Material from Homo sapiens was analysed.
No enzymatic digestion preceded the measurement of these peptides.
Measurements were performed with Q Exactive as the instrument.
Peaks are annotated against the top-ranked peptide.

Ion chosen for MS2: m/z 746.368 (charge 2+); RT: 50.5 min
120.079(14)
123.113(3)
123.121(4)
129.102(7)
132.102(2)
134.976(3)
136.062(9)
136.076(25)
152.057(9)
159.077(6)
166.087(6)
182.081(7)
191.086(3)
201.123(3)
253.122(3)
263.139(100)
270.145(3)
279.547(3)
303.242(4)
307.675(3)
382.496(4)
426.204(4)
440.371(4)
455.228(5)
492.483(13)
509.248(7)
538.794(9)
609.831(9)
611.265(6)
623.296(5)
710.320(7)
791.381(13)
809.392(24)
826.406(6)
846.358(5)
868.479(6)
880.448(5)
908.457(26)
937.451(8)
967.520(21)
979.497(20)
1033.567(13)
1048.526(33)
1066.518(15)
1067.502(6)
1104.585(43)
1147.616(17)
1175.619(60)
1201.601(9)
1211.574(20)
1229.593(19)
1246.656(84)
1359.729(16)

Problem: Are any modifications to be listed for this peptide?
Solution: No, none.

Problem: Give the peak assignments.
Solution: 166.087 [y1 +F] | 263.139 [y2 +P] | 426.204 [y3 +Y] | 509.248 [b5] | 623.296 [b7 +GG] | 710.320 [b8 +S] | 809.392 [b9 +V] | 908.457 [b10 +V] | 979.497 [b11 +A] | 1229.593 [b13 +SY] | 791.381 [b9-18] | 1048.526 [b12-18] | 1211.574 [b13-18] | 1201.601 [a13] | 159.077 [int. AS] | 120.079 [imm F] | 136.076 [imm Y]

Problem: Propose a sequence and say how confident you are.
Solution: SGNLHGGSVVASYPF
Assignment confidence: 0.99

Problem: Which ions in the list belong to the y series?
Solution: y1, y2 and y3.

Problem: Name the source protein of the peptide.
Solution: Carboxypeptidase D (CPD, O75976), residues 253 to 267.